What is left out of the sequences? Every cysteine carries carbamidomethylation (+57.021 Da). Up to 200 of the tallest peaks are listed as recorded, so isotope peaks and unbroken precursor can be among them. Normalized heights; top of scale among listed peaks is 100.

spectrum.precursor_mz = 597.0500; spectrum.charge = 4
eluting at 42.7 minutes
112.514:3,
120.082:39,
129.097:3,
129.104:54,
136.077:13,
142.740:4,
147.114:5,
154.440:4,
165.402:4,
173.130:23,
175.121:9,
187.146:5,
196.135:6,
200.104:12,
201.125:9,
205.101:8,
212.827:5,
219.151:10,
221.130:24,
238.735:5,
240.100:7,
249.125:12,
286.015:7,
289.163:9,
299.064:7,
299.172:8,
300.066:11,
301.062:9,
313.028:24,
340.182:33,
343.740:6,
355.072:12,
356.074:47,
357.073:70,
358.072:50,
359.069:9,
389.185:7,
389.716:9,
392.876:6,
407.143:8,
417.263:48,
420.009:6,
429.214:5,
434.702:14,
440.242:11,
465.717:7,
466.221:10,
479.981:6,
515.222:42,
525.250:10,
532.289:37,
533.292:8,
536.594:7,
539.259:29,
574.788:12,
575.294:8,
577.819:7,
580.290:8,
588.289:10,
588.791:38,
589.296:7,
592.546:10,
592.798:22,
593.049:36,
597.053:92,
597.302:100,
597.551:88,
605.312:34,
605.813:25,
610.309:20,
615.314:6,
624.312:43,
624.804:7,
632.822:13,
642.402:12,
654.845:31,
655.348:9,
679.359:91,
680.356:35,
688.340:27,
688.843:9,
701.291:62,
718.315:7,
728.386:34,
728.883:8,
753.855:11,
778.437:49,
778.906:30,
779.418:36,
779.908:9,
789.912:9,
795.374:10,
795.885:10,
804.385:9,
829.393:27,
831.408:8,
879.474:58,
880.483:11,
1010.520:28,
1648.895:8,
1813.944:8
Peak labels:
175.121  y1
289.163  y2
417.263  y3
532.289  y4
679.359  y5
340.182  y5++
778.437  y6
389.716  y6++
879.474  y7
440.242  y7++
1010.520  y8
605.312  y10++
654.845  y11++
728.386  y12++
778.906  y13++
1813.944  y15
515.222  b4
701.291  b6
829.393  b7
465.717  b8++
539.259  b9++
588.791  b10++
624.312  b11++
688.340  b12++
753.855  b13++
804.385  b14++
536.594  b14+++
615.314  b11-H2O++
795.374  b14-H2O++
592.546  precursor-H2O++++
592.798  precursor-NH3++++
597.053  precursor++++
173.130  int TV-CO
200.104  int AQ
201.125  int TV
221.130  int TF-CO
249.125  int TF
299.172  int VAQ
120.082  F immonium
533.292  y4 isotope
589.296  b10++ isotope
593.049  precursor-NH3++++ isotope
597.302  precursor++++ isotope
597.551  precursor++++ 2nd isotope
605.813  y10++ isotope
655.348  y11++ isotope
680.356  y5 isotope
688.843  b12++ isotope
728.883  y12++ isotope
880.483  y7 isotope
Proposed sequence: NREDGEKTFVAQMTVFDKNR, 0.99
Elemental formula: C101H161N31O34S | Mass error: +7.0 ppm | Cleavages seen: 16 of 19 | Source protein: Polycomb protein SUZ12 (SUZ12, Q15022) | Protein's organism: Homo sapiens | Neutral mass: 2384.171 Da | Order taken from the database: N1-D4

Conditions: Organism: Homo sapiens. Proteolysis was carried out with trypsin. Which fragmentation method? HCD.